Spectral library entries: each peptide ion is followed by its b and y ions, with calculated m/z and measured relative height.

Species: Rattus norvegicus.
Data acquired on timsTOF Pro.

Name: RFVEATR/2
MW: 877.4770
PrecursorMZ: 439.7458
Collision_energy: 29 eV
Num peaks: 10
276.1666 112 y2
304.1768 124 b2
347.2037 277 y3
403.2452 247 b3
476.2463 418 y4
532.2878 841 b4
575.3148 498 y5
603.3250 406 b5
704.3726 384 b6
722.3832 999 y6

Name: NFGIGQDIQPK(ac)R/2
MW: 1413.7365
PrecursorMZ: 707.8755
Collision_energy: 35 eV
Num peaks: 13
262.1186 692 b2
319.1401 623 b3
432.2242 425 b4
442.2773 574 y3
570.3358 277 y4
683.4199 633 y5
798.4468 415 y6
845.4152 594 b8
926.5054 89 y7
973.4738 406 b9
983.5269 999 y8
1096.6110 346 y9
1153.6324 89 y10

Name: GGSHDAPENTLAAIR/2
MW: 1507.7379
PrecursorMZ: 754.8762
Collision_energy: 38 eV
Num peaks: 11
339.1411 666 b4
430.2773 333 y4
454.1681 401 b5
525.2052 999 b6
543.3613 627 y5
758.4519 490 y7
887.4945 656 y8
966.3912 353 b10
984.5472 568 y9
1055.5844 118 y10
1170.6113 450 y11

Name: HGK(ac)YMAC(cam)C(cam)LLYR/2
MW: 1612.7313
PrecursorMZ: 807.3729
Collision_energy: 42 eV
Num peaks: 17
195.0876 999 b2
338.1823 427 y2
365.1932 845 b3
451.2664 640 y3
528.2565 683 b4
564.3504 598 y4
659.2970 999 b5
724.3810 768 y5
730.3341 538 b6
884.4117 734 y6
890.3647 239 b7
955.4488 273 y7
1086.4893 461 y8
1249.5526 359 y9
1276.5635 77 b10
1419.6582 307 y10
1476.6797 444 y11

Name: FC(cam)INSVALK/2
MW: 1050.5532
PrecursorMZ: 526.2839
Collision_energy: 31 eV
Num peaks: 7
308.1064 280 b2
517.3344 192 y5
622.2654 180 b5
631.3774 297 y6
744.4614 999 y7
792.3709 196 b7
904.4921 242 y8

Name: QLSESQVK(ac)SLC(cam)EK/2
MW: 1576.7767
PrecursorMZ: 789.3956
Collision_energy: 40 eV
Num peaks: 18
242.1499 570 b2
276.1554 660 y2
329.1819 875 b3
436.1860 719 y3
458.2245 652 b4
545.2566 454 b5
549.2701 776 y4
636.3021 999 y5
673.3151 413 b6
772.3835 636 b7
806.4077 917 y6
905.4761 537 y7
942.4891 396 b8
1033.5347 801 y8
1120.5667 726 y9
1249.6093 231 y10
1302.6359 157 b11
1336.6414 289 y11

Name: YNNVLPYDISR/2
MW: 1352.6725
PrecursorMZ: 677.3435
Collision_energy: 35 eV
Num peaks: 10
375.2350 447 y3
392.1565 289 b3
491.2249 598 b4
604.3090 552 b5
653.3253 348 y5
750.3781 999 y6
863.4622 361 y7
864.4250 500 b7
962.5306 388 y8
1076.5735 223 y9

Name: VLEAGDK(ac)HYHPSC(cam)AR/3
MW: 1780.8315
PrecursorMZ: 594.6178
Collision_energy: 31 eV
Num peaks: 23
213.1598 121 b2
246.1561 121 y2
295.6394 155 y5++
342.2024 91 b3
413.2395 104 b4
445.7005 249 y7++
470.2609 123 b5
493.2188 148 y4
514.2300 110 y8++
590.2715 320 y5
596.7909 77 b10++
599.2827 260 y9++
656.7962 86 y10++
685.3069 113 y11++
720.8255 256 y12++
727.3304 96 y6
768.8486 106 b13++
785.3468 999 y13++
841.8888 162 y14++
890.3937 89 y7
1027.4526 66 y8
1192.5746 15 b10
1376.6593 83 b12

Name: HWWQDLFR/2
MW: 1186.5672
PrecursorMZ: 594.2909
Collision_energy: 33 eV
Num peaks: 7
324.1455 275 b2
435.2714 217 y3
510.2248 338 b3
678.3569 380 y5
753.3104 370 b5
864.4363 999 y6
1050.5156 322 y7